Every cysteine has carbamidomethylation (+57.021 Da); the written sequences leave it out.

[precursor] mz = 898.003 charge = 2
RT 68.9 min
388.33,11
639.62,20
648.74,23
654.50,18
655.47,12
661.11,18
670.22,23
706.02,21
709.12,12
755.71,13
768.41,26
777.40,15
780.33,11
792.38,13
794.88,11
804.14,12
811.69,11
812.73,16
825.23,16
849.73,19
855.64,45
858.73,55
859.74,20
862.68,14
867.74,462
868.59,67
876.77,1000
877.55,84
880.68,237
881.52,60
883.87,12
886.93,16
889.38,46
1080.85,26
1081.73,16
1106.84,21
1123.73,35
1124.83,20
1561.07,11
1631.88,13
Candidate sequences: no reliable match

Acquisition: Species sampled: Bacillus subtilis subsp. subtilis str. 168. Recorded for this sample: strain: 168 trp+; material: cells; extract: Lys-C digest; method: LTQ Orbitrap Elite, CID. Fragmentation | CID. MS2 resolution: low (0.5 m/z tolerance).